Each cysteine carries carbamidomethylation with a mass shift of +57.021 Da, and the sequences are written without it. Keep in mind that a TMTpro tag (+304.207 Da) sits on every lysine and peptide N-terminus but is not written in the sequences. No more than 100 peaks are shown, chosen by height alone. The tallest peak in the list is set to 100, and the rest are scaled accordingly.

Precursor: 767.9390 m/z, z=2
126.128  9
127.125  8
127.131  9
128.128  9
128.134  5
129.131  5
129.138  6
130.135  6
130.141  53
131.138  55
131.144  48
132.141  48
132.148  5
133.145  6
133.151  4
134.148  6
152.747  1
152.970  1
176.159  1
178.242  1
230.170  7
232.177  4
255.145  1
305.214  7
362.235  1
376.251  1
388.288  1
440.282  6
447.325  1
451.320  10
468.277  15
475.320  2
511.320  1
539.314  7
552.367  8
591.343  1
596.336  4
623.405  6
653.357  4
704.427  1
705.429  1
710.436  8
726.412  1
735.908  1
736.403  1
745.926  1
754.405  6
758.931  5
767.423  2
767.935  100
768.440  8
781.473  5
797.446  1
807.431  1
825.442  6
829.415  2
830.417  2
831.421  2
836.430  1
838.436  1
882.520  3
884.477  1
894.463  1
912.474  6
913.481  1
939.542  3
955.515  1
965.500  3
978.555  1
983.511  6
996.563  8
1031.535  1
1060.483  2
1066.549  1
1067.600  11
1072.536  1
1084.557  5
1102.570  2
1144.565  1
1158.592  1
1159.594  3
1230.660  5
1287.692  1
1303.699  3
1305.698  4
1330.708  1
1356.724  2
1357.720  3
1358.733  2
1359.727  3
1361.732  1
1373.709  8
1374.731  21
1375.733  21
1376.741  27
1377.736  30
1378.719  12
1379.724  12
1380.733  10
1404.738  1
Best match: YAGGTASATK [confident]
Modified residues: only the fixed ones
Monoisotopic mass: 1533.8648 Da
Precursor error: -0.9 ppm
Matched intensity: 71%
Bonds covered: 9 of 9
Observed mass: 1533.863 Da
Order taken from the database: none
Interpreted peaks: precursor²⁺ = 767.935 | reporter = 131.138 | reporter = 130.141 | reporter = 131.144 | reporter = 132.141 | b1 = 468.277 | y9 = 1067.600 | y1 = 451.320 | reporter = 127.131 | reporter = 126.128 | reporter = 128.128 | y2 = 552.367 | y8 = 996.563 | reporter = 127.125 | y4 = 710.436 | precursor²⁺ M+1 = 768.440 | tag ion = 305.214 | b2 = 539.314 | reporter = 133.145 | b7 = 912.474 | b6 = 825.442 | b5 = 754.405 | reporter = 134.148 | a1 = 440.282 | reporter = 129.138 | b8 = 983.511 | reporter = 130.135 | y3 = 623.405 | b9 = 1084.557 | reporter = 132.148 | reporter = 129.131 | precursor-H2O²⁺ = 758.931 | reporter = 128.134 | y5 = 781.473 | reporter = 133.151 | b4 = 653.357 | b3 = 596.336 | y7 = 939.542 | b8-H2O = 965.500 | y6 = 882.520 | b7-H2O = 894.463 | a5 = 726.412 | a2 = 511.320 | b6-H2O = 807.431 | a6 = 797.446 | a7 = 884.477 | a8 = 955.515 | b7 M+1 = 913.481 | b9-H2O = 1066.549 | y8-H2O = 978.555

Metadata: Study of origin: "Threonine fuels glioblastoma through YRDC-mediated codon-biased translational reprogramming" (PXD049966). Sample from Homo sapiens. Cell pellets lysed in NP-40 buffer with protease and phosphatase inhibitors; 50 µg protein trypsin-digested, TMTpro labelled, fractionated, and analysed on an Orbitrap Fusion Lumos with MS2 acquisition. Sample conditions: strain: GSC456; material: glioblastoma stem cells; health: glioblastoma; fraction: 04. Proteins were proteolysed with trypsin. Instrument used: Orbitrap Fusion Lumos. Fragmentation used: HCD.